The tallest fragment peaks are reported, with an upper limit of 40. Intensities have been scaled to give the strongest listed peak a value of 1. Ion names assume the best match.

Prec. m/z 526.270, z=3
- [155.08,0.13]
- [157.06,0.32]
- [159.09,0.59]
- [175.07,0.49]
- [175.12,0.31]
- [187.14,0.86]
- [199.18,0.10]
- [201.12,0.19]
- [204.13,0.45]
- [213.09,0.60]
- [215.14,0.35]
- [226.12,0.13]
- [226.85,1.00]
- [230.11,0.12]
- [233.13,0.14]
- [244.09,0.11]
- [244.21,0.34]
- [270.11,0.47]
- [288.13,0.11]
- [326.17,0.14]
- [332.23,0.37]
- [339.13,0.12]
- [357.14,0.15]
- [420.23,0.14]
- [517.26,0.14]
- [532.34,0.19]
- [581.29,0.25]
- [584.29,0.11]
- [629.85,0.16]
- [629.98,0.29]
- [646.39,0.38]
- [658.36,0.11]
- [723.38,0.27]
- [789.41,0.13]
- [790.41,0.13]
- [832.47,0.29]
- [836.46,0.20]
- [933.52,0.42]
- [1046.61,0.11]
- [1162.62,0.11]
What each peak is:
* 204.13 = y2
* 332.23 = y3
* 532.34 = y5
* 646.39 = y6
* 832.47 = y7
* 933.52 = y8
* 1046.61 = y9
* 629.85 = y11++
* 658.36 = y12++
* 175.07 = b2
* 157.06 = b2-H2O
* 244.09 = b3-H2O
* 270.11 = internal-GPD
* 326.17 = internal-PDL
* 357.14 = internal-SGPD
* 159.09 = imm. W
Sequence: SSSGPDLTWNSLKGK
Estimated confidence: very high
Mods: none
Molecular formula: C68H109N19O24
Calculated monoisotopic mass: 1575.7893 Da
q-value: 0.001
Protein match: Transferrin (Q9TQW8)
Taxon: Equus caballus
Neutral mass: 1575.788 Da

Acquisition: The sample was obtained from Equus caballus. The study examines systemic proteome changes in early equine pregnancy by comparing blood plasma from pregnant and non-pregnant Thoroughbred mares at day 14 after ovulation. Plasma results were aligned with proteomes of uterine fluid (histotroph) and conceptus yolk sac fluid from 14-day pregnant mares. Sample conditions: health: non-pregnant; time: day 14 post-ovulation. The proteins were cleaved with trypsin. The data were collected using HCD fragmentation.